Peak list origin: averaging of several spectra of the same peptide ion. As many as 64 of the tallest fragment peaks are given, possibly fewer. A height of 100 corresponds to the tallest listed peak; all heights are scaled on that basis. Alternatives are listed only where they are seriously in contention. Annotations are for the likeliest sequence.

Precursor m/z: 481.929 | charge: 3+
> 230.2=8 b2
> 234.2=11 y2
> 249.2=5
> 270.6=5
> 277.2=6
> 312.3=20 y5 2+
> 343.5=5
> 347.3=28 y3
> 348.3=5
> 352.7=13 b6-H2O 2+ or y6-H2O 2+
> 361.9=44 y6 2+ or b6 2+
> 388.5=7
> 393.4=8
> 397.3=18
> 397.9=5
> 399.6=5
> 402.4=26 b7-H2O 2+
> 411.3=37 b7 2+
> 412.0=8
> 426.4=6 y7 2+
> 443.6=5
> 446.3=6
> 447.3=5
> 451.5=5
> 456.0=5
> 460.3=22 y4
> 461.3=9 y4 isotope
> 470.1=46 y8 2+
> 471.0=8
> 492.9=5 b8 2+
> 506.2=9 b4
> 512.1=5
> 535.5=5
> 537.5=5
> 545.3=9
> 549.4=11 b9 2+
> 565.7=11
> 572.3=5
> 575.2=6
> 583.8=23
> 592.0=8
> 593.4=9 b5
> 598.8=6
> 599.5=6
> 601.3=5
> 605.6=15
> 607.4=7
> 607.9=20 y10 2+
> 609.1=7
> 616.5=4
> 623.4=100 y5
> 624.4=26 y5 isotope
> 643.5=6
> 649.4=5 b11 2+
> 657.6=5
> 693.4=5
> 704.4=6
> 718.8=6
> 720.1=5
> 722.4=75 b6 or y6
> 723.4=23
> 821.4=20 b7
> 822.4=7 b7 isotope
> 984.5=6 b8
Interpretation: TKFESEVYILSK, 99%
Mods: none
Theoretical neutral mass: 1442.7657 Da
Cleavages seen: 8 of 11
Order not fixed by the main ion series: T1-K2, F3-E4, E6-V7

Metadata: The sample was prepared from Escherichia coli. Precursor fragmentation: CID. Low-resolution MS/MS; allow 0.5 m/z on fragment masses.